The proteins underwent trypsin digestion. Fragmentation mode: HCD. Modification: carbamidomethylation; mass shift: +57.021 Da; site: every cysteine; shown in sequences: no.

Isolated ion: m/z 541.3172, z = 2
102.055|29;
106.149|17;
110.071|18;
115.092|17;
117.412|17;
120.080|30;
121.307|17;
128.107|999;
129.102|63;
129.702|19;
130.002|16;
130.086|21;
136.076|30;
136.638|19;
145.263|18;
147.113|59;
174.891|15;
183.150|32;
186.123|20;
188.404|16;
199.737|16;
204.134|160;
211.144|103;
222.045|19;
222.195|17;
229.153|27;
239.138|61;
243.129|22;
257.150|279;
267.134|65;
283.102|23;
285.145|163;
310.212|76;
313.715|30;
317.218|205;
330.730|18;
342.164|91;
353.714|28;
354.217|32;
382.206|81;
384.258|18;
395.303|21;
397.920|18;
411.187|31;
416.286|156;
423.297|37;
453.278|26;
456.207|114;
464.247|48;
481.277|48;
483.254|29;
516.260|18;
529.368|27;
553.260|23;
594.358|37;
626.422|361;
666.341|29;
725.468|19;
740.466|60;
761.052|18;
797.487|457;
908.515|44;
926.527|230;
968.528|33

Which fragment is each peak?
| m/z | ion |
|---|---|
| 147.113 | y1 +K |
| 204.134 | y2 +G |
| 317.218 | y3 +L |
| 416.286 | y4 +V |
| 529.368 | y5 +I |
| 626.422 | y6 +P |
| 313.715 | y6²⁺ |
| 740.466 | y7 +N |
| 797.487 | y8 +G |
| 926.527 | y9 +E |
| 285.145 | b2 +[Acetyl]-LE |
| 342.164 | b3 +G |
| 456.207 | b4 +N |
| 553.260 | b5 +P |
| 666.341 | b6 +I |
| 129.102 | y1-H2O |
| 130.086 | y1-NH3 |
| 186.123 | y2-H2O |
| 908.515 | y9-H2O |
| 267.134 | b2-H2O |
| 128.107 | a1 |
| 257.150 | a2 |
| 183.150 | internal PI-CO |
| 211.144 | internal PI |
| 310.212 | internal PIV |
| 382.206 | internal GNPI |
| 423.297 | internal PIVL |
| 102.055 | Imm-E |

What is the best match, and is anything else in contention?
[Acetyl]-LEGNPIVLGK (confidence 99%)

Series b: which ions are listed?
b2, b3, b4, b5 and b6.

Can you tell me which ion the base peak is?
Ion a1 is the peak at m/z 128.107: the first residue (L), charge 1+, minus CO.

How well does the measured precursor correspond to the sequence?
Theoretical m/z = 541.3162, thus error = +1.8 ppm.

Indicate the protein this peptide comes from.
Mimecan (OGN, P20774), residues 272 to 281.